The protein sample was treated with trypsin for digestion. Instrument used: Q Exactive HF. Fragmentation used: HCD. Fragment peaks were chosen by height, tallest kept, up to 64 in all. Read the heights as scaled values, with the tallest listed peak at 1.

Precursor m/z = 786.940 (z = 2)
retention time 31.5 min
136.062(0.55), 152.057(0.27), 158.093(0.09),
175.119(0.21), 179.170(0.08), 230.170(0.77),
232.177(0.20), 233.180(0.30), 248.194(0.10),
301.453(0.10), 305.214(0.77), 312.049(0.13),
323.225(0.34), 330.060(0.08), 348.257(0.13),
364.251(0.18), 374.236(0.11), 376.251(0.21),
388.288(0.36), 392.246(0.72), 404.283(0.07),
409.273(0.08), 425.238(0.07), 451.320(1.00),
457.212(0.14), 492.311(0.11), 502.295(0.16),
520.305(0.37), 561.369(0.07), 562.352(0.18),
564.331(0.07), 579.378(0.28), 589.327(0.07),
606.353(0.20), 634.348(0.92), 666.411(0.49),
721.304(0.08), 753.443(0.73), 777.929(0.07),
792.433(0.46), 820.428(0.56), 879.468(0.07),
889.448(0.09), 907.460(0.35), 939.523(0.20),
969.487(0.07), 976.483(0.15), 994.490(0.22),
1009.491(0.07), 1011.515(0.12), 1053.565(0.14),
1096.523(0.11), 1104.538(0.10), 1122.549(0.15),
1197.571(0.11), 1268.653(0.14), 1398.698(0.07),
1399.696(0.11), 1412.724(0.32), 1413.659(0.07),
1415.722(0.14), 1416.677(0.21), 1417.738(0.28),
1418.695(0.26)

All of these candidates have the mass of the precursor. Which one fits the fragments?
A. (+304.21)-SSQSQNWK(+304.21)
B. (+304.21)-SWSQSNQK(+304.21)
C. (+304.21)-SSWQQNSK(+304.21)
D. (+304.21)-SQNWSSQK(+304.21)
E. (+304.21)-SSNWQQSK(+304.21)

Select D ((+304.21)-SQNWSSQK(+304.21)). Totals of matched b and y ions: 3 for A, 5 for B, 3 for C, 13 for D and 5 for E.

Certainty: 0.99
Marked peaks: whole tag (305.214); a1 (364.251); b1 (392.246); y1 (451.320); a2 (492.311); b2-H2O (502.295); b2 (520.305); y2-H2O (561.369); y2-NH3 (562.352); y2 (579.378); a3 (606.353); b3 (634.348); y3 (666.411); y4 (753.443); precursor-H2O²⁺ (777.929); a4 (792.433); b4 (820.428); a5 (879.468); b5-H2O (889.448); b5 (907.460); y5 (939.523); b6-H2O (976.483); b6 (994.490); y6 (1053.565); b7-H2O (1104.538); b7 (1122.549)